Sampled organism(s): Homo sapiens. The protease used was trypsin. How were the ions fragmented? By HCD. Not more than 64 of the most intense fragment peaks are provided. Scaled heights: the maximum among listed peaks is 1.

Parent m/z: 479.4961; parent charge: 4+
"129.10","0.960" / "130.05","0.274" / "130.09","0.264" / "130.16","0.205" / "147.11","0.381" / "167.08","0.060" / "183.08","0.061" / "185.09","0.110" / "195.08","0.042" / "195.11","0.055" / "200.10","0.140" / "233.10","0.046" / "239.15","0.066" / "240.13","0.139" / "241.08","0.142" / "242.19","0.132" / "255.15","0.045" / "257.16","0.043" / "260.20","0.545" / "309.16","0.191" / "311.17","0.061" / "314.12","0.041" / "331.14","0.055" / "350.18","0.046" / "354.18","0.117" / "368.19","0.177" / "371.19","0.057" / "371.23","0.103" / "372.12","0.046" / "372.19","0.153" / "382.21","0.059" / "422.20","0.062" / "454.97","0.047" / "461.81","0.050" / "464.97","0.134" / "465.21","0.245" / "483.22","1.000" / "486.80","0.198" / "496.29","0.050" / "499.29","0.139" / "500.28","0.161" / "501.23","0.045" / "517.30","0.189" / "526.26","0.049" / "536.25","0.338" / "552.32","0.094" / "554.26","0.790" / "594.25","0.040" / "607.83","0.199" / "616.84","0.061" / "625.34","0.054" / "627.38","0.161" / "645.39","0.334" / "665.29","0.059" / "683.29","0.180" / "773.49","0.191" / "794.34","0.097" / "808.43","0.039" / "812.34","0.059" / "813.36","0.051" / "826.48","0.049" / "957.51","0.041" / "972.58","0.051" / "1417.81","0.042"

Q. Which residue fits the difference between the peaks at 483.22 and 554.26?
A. A residue mass of 71.04, that of alanine (A), matches the observed gap of 71.04.

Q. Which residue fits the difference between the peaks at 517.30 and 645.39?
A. Delta = 128.09; match: lysine (K) (residue mass 128.09).

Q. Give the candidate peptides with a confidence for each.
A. (-17.03)-QAKGDAEEMAQKKQEIK (secure)

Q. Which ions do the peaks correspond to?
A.
129.10: y1-H2O+
130.09: y1-NH3+
147.11: y1+
183.08: b2+
200.10: int. AQ
242.19: y2-H2O+
257.16: int. QK
260.20: y2+
311.17: b3+
331.14: int. MAQ
350.18: b4-H2O+
368.19: b4+
371.23: y3-H2O+
372.19: int. AKGD
465.21: b5-H2O+
483.22: b5+
486.80: y8++
499.29: y4-H2O+
517.30: y4+
526.26: a6+
536.25: b6-H2O+
552.32: y9++
554.26: b6+
607.83: y10-H2O++
616.84: y10++
627.38: y5-H2O+
645.39: y5+
665.29: b7-H2O+
683.29: b7+
773.49: y6+
794.34: b8-H2O+
812.34: b8+
972.58: y8+

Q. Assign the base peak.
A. m/z 483.22 is labelled b5+, which refers to the first 5 residues (QAKGD), charge 1+.